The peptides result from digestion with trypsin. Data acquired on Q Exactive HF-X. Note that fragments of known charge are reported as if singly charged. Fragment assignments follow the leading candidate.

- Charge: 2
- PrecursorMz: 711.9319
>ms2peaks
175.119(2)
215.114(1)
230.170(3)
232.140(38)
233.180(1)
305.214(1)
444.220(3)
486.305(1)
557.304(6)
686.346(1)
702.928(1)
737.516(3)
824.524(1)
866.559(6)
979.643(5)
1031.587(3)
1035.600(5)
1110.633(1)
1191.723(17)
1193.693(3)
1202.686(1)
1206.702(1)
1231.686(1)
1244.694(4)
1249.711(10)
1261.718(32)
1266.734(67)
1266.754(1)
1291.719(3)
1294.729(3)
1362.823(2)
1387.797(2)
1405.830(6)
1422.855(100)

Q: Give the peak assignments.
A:
y1 +R: 175.119
y2 +G: 232.140
y4 +PD: 444.220
y5 +L: 557.304
y6 +E: 686.346
b1 +(+304.21)-K(+304.21): 737.516
b2 +E: 866.559
b3 +L: 979.643
b5 +PD: 1191.723
y2-NH3: 215.114
precursor-H2O++: 702.928
precursor: 1422.855
intact tag: 305.214

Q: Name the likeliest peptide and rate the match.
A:
#1 (+304.21)-K(+304.21)ELPDGR [0.99]

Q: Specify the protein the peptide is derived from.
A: Titin (TTN, A0A9F5I8Y1), residues 25017 to 25023.

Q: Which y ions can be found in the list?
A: y1, y2, y4, y5 and y6.

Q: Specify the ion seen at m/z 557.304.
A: At m/z 557.304: y5, corresponding to the last 5 residues (LPDGR), charge 1+.

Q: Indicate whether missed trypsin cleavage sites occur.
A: The enzyme failed to cut after K1, giving a count of 1.